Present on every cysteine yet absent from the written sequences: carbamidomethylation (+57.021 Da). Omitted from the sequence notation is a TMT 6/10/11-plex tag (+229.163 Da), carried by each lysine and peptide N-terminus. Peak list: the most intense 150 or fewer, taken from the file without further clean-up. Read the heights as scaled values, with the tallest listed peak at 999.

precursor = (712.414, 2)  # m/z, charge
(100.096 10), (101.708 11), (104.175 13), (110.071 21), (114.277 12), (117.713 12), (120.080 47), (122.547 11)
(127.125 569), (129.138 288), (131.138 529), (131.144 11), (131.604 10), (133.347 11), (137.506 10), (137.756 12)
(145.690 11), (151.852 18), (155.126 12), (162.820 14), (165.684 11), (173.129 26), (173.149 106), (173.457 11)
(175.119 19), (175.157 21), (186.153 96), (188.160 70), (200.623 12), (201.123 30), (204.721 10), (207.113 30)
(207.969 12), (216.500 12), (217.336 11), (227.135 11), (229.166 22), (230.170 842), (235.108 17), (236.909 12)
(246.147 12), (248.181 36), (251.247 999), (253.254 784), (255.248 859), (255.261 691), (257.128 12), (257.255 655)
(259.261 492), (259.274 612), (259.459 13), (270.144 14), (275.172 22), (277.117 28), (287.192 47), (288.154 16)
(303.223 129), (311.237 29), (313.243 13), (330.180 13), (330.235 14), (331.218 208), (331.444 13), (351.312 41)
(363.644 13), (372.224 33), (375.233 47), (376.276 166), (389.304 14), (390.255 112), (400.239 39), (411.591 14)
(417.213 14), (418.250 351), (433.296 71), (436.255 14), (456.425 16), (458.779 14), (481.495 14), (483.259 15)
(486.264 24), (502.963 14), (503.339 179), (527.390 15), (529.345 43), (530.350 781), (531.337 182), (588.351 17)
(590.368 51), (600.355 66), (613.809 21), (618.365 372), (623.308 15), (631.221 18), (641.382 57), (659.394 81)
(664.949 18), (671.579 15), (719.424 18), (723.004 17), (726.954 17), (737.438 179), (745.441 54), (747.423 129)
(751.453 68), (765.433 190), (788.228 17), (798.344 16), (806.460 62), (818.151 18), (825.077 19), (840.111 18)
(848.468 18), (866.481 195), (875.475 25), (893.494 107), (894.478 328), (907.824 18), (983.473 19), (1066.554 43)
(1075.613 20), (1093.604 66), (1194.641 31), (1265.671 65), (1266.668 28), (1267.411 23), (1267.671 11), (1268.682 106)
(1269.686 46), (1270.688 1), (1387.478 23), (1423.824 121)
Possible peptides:
1. TSISFEPGK (prob. 0.99)
Modified residues: only the fixed ones | Molecular formula: C59[13C]8H108N12[15N]2O19 | Calculated monoisotopic mass: 1422.8124 Da | Matched intensity: 48% | Precursor neutral mass: 1422.813 Da | Order not shown by the fragments: none
Peaks accounted for: 120.080 = immonium F | 127.125 = reporter | 129.138 = reporter | 131.138 = reporter | 131.144 = reporter | 230.170 = intact tag | 270.144 = int SIS-H2O | 288.154 = int SIS | 303.223 = a1 | 331.218 = b1 | 376.276 = y1 | 390.255 = a2 | 400.239 = b2-H2O | 418.250 = b2 | 433.296 = y2 | 503.339 = a3 | 530.350 = y3 | 531.337 = b3 | 590.368 = a4 | 600.355 = b4-H2O | 618.365 = b4 | 641.382 = y4-H2O | 659.394 = y4 | 737.438 = a5 | 747.423 = b5-H2O | 765.433 = b5 | 806.460 = y5 | 866.481 = a6 | 875.475 = y6-H2O | 893.494 = y6 | 894.478 = b6 | 1093.604 = y8 | 1423.824 = prec

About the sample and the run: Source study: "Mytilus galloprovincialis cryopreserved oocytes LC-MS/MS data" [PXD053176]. The sample was taken from Mytilus galloprovincialis. Digestion was done with trypsin. Acquired on LTQ Orbitrap Elite.